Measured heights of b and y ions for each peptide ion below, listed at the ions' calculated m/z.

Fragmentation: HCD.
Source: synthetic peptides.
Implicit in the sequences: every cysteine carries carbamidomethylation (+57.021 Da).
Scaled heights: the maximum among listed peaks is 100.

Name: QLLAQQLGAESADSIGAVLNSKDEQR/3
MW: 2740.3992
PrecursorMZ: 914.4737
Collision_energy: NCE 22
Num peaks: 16
242.150 18 b(2)
355.234 18 b(3)
426.271 9 b(4)
554.330 9 b(5)
665.360 14 y(12)^2
682.388 9 b(6)
795.472 14 b(7)
845.424 14 y(16)^2
909.945 18 y(17)^2
945.464 18 y(18)^2
973.974 100 y(19)^2
1030.516 45 y(20)^2
1094.546 32 y(21)^2
1158.575 23 y(22)^2
1194.094 27 y(23)^2
1250.635 18 y(24)^2

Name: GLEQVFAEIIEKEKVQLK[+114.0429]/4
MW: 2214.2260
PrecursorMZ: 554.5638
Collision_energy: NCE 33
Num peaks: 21
171.113 100 b(2)
261.156 54 y(1)
300.155 20 b(3)
374.240 26 y(2)
428.214 13 b(4)
502.298 13 y(3)
527.282 13 b(5)
558.325 15 y(8)^2
563.658 21 y(13)^3
596.680 10 y(14)^3
614.867 23 y(9)^2
671.409 18 y(10)^2
729.462 9 y(5)
735.930 40 y(11)^2
771.448 93 y(12)^2
844.983 97 y(13)^2
858.504 14 y(6)
894.517 39 y(14)^2
986.599 11 y(7)
1115.642 17 y(8)
1228.726 9 y(9)

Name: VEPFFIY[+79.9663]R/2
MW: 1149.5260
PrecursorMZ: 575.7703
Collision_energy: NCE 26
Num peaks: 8
229.118 12 b(2)
413.188 1 y(5)^2
418.149 3 y(2)
461.715 100 y(6)^2
531.233 5 y(3)
678.301 18 y(4)
825.370 7 y(5)
922.422 29 y(6)

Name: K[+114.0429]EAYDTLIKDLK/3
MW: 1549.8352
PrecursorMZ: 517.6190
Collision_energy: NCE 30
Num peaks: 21
147.113 46 y(1)
260.197 100 y(2)
308.705 6 y(5)^2
365.247 7 y(6)^2
372.188 12 b(2)
375.224 6 y(3)
415.771 17 y(7)^2
443.225 10 b(3)
503.319 21 y(4)
554.816 9 y(9)^2
590.335 22 y(10)^2
606.288 7 b(4)
616.403 34 y(5)
646.330 81 b(10)^2
654.856 17 y(11)^2
721.315 14 b(5)
729.487 9 y(6)
822.363 16 b(6)
830.535 5 y(7)
935.447 19 b(7)
1048.531 7 b(8)

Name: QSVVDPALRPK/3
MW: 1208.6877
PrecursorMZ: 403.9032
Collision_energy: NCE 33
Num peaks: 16
147.113 10 y(1)
216.098 5 b(2)
244.166 10 y(2)
292.698 1 y(5)^2
315.166 4 b(3)
341.224 100 y(6)^2
398.737 11 y(7)^2
400.267 11 y(3)
414.235 2 b(4)
448.272 2 y(8)^2
513.351 57 y(4)
529.262 6 b(5)
584.388 57 y(5)
681.441 51 y(6)
796.468 9 y(7)
895.536 2 y(8)

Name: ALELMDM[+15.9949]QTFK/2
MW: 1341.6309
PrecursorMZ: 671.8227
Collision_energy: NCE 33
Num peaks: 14
147.113 15 y(1)
185.128 100 b(2)
294.181 12 y(2)
314.171 54 b(3)
395.229 16 y(3)
427.255 8 b(4)
458.699 5 y(7)^2
515.241 3 y(8)^2
523.287 9 y(4)
670.323 19 y(5)
785.350 40 y(6)
916.390 49 y(7)
1029.474 32 y(8)
1158.517 18 y(9)

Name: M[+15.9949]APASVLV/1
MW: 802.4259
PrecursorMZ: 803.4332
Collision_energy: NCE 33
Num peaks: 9
219.080 94 b(2)
231.170 27 y(2)
316.133 84 b(3)
387.170 100 b(4)
474.202 27 b(5)
573.270 34 b(6)
585.361 66 y(6)
656.398 4 y(7)
686.354 15 b(7)

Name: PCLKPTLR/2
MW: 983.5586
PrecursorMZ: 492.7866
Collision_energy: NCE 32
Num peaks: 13
175.119 19 y(1)
258.091 67 b(2)
288.203 2 y(2)
307.703 4 y(5)^2
371.175 19 b(3)
389.251 8 y(3)
444.260 57 y(7)^2
486.303 100 y(4)
499.270 5 b(4)
614.398 50 y(5)
727.482 83 y(6)
810.454 2 b(7)
887.513 42 y(7)

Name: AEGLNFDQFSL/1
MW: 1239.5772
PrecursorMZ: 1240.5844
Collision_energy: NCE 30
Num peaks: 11
201.087 39 b(2)
219.134 26 y(2)
258.108 100 b(3)
366.202 24 y(3)
371.193 41 b(4)
485.235 49 b(5)
494.261 15 y(4)
632.304 86 b(6)
747.331 73 b(7)
875.389 50 b(8)
1022.458 24 b(9)

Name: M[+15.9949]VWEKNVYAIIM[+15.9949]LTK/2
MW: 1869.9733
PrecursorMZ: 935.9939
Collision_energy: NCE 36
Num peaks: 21
147.113 50 y(1)
247.111 86 b(2)
248.160 94 y(2)
361.245 44 y(3)
433.190 100 b(3)
452.223 6 b(7)^2
508.280 41 y(4)
533.755 10 b(8)^2
562.233 30 b(4)
569.273 27 b(9)^2
621.364 43 y(5)
625.816 7 b(10)^2
734.448 6 y(6)
804.371 24 b(6)
805.485 23 y(7)
903.439 31 b(7)
968.549 41 y(8)
1137.540 40 b(9)
1181.660 28 y(10)
1250.624 9 b(10)
1309.755 7 y(11)